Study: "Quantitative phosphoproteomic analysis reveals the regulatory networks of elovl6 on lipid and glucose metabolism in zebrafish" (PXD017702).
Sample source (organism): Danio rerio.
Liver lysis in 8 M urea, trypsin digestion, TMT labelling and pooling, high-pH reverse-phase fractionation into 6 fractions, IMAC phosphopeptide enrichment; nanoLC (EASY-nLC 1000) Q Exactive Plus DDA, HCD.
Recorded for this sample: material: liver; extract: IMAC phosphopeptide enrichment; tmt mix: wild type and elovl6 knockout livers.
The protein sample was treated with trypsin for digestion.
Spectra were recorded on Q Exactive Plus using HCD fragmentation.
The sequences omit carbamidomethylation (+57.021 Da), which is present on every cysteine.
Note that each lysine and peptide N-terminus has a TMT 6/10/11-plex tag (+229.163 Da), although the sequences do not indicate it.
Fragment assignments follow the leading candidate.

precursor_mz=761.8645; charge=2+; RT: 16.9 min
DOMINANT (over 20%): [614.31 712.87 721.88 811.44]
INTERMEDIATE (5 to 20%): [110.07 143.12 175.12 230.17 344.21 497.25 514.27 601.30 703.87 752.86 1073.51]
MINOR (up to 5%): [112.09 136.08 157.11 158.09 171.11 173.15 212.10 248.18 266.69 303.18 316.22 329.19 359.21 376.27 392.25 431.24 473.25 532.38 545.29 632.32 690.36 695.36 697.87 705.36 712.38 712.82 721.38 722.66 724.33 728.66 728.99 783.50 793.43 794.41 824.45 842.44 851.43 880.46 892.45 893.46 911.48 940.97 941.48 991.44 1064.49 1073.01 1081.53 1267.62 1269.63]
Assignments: {"175.12": "y1 +R", "303.18": "y2 +Q", "514.27": "y4 +PN", "601.30": "y5 +S", "811.44": "y7 +PL", "344.21": "b1 +N", "431.24": "b2 +S", "545.29": "b3 +N", "157.11": "y1-H2O", "158.09": "y1-NH3", "497.25": "y4-NH3", "793.43": "y7-H2O", "794.41": "y7-NH3", "880.46": "y8-H3PO4", "1081.53": "y10-H3PO4", "614.31": "b4-H3PO4", "824.45": "b6-H3PO4", "911.48": "b7-H3PO4", "991.44": "b7-H2O", "316.22": "a1", "712.87": "precursor-H3PO4^2", "752.86": "precursor-H2O^2", "212.10": "internal PN", "112.09": "imm R-NH3", "230.17": "whole tag"}
Interpretation: NSNS[Phospho]PLSPNQR (secure, 99%)
PTMs: phosphorylation on S4
Calculated monoisotopic mass: 1521.7140 Da
Precursor mass error: +0.3 ppm
Intensity explained: 63%
Cleavages seen: 8 of 10
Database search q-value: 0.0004
Source protein: Interferon regulatory factor 2-binding protein 2-A (irf2bp2a, Q6NZT6)
Position in protein: 365-375
Measured neutral mass: 1521.714 Da
Order not fixed by the main ion series: P5-L6, P8-N9